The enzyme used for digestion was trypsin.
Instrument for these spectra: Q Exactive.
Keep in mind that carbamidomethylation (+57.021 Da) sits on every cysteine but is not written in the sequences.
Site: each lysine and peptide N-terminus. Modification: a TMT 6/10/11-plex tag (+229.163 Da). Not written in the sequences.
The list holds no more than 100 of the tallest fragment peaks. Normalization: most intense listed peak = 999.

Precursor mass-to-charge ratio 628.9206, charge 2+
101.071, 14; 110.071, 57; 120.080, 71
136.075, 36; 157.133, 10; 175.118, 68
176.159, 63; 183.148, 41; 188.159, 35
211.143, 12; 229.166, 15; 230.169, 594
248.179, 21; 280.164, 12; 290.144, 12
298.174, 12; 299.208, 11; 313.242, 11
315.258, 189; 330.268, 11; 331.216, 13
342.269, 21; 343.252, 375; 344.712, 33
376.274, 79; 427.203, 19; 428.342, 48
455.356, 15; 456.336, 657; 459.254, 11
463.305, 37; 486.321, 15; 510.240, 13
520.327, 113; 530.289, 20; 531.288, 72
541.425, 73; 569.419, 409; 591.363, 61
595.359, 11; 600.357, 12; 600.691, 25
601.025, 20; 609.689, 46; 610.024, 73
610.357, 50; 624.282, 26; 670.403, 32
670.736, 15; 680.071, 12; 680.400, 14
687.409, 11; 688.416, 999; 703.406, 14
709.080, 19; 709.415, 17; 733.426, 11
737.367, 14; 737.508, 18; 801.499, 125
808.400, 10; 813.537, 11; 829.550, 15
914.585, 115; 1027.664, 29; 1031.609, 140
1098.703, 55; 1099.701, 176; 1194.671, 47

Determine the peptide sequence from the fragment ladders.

Precursor neutral mass is 1255.827 Da (m/z 628.9206, charge state 2+).

The y ions, taken from the C-terminus, build up from water plus a proton (19.018):
y1 376.274: +357.256 = K(+229.16)
y2 463.305: +87.031 = S
y3 520.327: +57.022 = G
y4 591.363: +71.036 = A
y5 688.416: +97.053 = P
y6 801.499: +113.083 = L/I
y7 914.585: +113.086 = L/I
MH+ exceeds the last y ion by 342.25, corresponding to L/I with the terminal +229.16

b series, read from the N-terminus, starting from a proton (1.007):
b1 343.252: +342.245 = L/I with the terminal +229.16
b2 456.336: +113.084 = L/I
b3 569.419: +113.083 = L/I
b5 737.508: +168.089 = a gap, perhaps A + P
Subtract the last b ion from the whole peptide (MH+, less water): 501.32 = a stretch that the mass alone does not identify

Matched to ILIPAGSK, 1255.827 Da calc. Caveat: nothing in these steps tells L from I.

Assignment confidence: confident
Explained peaks: 376.274 (y1), 463.305 (y2), 520.327 (y3), 591.363 (y4), 688.416 (y5), 344.712 (y5^2+), 801.499 (y6), 914.585 (y7), 343.252 (b1), 456.336 (b2), 569.419 (b3), 737.508 (b5), 670.403 (y5-H2O), 315.258 (a1), 428.342 (a2), 541.425 (a3), 183.148 (IP-CO internal), 211.143 (IP internal), 230.169 (intact tag)